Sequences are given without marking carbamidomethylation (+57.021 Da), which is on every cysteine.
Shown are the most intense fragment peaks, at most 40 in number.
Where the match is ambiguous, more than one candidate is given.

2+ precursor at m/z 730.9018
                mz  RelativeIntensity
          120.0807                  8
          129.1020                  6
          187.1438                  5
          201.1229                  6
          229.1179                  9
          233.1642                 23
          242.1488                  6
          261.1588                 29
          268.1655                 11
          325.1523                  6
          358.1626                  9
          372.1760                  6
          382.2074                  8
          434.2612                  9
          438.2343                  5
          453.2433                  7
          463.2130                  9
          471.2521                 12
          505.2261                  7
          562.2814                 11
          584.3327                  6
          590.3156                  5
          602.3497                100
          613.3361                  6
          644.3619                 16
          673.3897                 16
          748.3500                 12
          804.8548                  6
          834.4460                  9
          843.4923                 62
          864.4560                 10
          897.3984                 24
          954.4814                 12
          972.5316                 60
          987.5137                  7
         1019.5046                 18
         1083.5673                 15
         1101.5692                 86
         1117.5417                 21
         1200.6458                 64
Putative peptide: IFVEELGAPASSIK
How sure: secure
Other possibilities: none close
PTMs: none
Formula: C67H109N15O21
Mass error: -2.2 ppm
Backbone bonds with an ion: 7 of 13
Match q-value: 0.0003
From protein: Phosphoglucomutase (A6XGS3)
Order not fixed by the main ion series: I1-F2, L6-G7, P9-A10, S11-K14
Peak labels: imm(F) (120.0807); y1-H2O (129.1020); internal SI (201.1229); internal VE (229.1179); a2 (233.1642); internal LGA (242.1488); b2 (261.1588); internal VEE (358.1626); internal EEL (372.1760); y4 (434.2612); b4-H2O (471.2521); internal FVEE (505.2261); y6-H2O (584.3327); y6 (602.3497); y7 (673.3897); y9 (843.4923); y10 (972.5316); y11-H2O (1083.5673); y11 (1101.5692); y12 (1200.6458)

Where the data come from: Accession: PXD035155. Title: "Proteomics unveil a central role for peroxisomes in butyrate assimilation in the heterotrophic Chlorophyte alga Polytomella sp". Source species: Polytomella sp. SAG 198.80. Conditions of this sample: strain: SAG 198.80; material: cells; medium: HBP medium with butyrate (1 gC/L); time: exponential growth phase. Enzyme: trypsin. Which instrument? Q Exactive HF.